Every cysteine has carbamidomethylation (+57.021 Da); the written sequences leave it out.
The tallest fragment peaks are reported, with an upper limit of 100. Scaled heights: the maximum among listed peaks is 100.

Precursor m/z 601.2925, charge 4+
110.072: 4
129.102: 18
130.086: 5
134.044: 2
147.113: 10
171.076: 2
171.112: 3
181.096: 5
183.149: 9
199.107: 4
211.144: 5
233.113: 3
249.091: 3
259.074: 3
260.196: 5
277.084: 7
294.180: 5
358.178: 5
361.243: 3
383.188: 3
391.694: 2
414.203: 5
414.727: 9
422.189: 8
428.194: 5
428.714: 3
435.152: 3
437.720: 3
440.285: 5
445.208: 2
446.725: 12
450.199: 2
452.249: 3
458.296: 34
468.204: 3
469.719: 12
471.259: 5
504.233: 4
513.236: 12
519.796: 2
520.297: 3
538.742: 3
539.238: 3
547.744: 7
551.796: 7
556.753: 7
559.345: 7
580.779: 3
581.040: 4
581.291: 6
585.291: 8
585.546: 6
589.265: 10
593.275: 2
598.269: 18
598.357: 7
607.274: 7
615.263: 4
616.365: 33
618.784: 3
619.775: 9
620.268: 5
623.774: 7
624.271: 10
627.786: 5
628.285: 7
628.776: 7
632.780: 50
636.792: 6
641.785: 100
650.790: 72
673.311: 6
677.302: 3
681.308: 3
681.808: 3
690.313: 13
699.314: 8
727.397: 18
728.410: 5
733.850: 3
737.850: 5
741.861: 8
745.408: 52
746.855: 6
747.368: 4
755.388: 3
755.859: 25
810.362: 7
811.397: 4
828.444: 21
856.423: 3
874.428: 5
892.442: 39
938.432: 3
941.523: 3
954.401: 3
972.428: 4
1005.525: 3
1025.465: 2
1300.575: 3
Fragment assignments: 147.113 = y1; 260.196 = y2; 361.243 = y3; 458.296 = y4; 559.345 = y5; 616.365 = y6; 745.408 = y7; 892.442 = y8; 446.725 = y8++; 1005.525 = y9; 551.796 = y10++; 471.259 = b4; 673.311 = b6; 938.432 = b8; 469.719 = b8++; 1025.465 = b9; 513.236 = b9++; 556.753 = b10++; 607.274 = b11++; 1300.575 = b12; 650.790 = b12++; 699.314 = b13++; 755.859 = b14++; 681.308 = b19+++; 129.102 = y1-H2O; 130.086 = y1-NH3; 440.285 = y4-H2O; 598.357 = y6-H2O; 727.397 = y7-H2O; 828.444 = y8-CH4SO; 874.428 = y8-H2O; 414.727 = y8-CH4SO++; 437.720 = y8-H2O++; 941.523 = y9-CH4SO; 519.796 = y10-CH4SO++; 856.423 = y16-H2O++; 547.744 = b10-H2O++; 598.269 = b11-H2O++; 641.785 = b12-H2O++; 690.313 = b13-H2O++; 746.855 = b14-H2O++; 585.291 = p-CH4SO++++; 171.112 = internal-TP-CO; 181.096 = internal-TP-H2O; 183.149 = internal-PL-CO; 199.107 = internal-TP; 211.144 = internal-PL; 249.091 = internal-M(ox)E-CO; 259.074 = internal-M(ox)E-H2O; 277.084 = internal-M(ox)E; 358.178 = internal-PLM(ox); 435.152 = internal-M(ox)EGT; 445.208 = internal-SPLM(ox); 110.072 = imm(H); 520.297 = y10-CH4SO++ isotope; 585.546 = p-CH4SO++++ isotope
Putative IDs:
- KLNDSDHQSSTSPLM(ox)EGTPTIK - almost certain
Modified residues: oxidation on M15
Theoretical neutral mass: 2401.1431 Da
Mass error: -0.9 ppm
Matched intensity: 74%
Bonds covered: 16 of 21
Protein: Vam6/Vps39-like protein (VPS39, Q96JC1)
Location: 430-451
Species: Homo sapiens
Observed mass: 2401.141 Da
Residues the ladder does not order: K1-D4, S5-D6, H7-Q8

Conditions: The analysed material came from Homo sapiens. The digesting enzyme was trypsin. Fragmentation technique: HCD.